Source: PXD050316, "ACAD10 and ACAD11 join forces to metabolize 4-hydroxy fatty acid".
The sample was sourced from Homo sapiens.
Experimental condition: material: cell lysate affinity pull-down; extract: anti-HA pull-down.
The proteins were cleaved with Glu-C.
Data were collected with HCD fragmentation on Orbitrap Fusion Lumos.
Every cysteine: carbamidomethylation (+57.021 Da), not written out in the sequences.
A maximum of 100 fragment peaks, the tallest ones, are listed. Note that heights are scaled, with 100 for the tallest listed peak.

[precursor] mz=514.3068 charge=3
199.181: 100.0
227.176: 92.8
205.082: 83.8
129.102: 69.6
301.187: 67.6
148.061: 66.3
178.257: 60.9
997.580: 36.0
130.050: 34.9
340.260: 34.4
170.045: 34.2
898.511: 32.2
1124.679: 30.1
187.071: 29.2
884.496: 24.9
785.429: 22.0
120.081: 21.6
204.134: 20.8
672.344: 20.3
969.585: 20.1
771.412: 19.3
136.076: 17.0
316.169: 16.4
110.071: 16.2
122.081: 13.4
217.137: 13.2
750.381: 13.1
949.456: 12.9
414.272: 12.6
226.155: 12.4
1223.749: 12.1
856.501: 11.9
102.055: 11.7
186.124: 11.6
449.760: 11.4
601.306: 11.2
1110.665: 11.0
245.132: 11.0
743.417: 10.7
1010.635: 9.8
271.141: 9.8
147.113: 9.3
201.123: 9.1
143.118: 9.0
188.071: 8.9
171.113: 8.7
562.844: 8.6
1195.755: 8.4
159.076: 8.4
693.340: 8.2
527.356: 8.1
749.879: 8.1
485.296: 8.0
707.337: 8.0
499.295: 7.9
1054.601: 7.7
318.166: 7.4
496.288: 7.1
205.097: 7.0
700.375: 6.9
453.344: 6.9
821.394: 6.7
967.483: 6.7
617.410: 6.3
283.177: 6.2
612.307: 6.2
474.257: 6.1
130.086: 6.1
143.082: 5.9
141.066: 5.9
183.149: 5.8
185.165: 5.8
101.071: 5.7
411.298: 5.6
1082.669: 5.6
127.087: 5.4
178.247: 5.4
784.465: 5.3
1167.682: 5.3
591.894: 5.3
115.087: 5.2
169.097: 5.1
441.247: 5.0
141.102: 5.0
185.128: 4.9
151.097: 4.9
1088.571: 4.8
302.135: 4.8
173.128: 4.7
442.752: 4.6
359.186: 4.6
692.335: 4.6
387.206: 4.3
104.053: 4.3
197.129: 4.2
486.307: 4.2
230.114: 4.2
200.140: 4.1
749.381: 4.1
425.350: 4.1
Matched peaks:
  199.181 a2
  227.176 b2
  205.082 y2
  148.061 y1
  130.050 y1-H2O
  340.260 b3
  1124.679 b10
  187.071 y2-H2O
  1223.749 b11
  102.055 imm. E
  1010.635 b9
  562.844 b10²⁺
  1195.755 a11
  318.166 y3
  453.344 b4
  101.071 imm. Q
  411.298 int. IILA
  1088.571 y10
  425.350 a4
Hits:
1. IIILATRTQNVLGE: 99%
Elemental formula: C68H121N19O21 | Theoretical neutral mass: 1539.8984 Da | Error: +0.1 ppm | Intensity explained: 36% | Protein's organism: Homo sapiens | Measured neutral mass: 1539.899 Da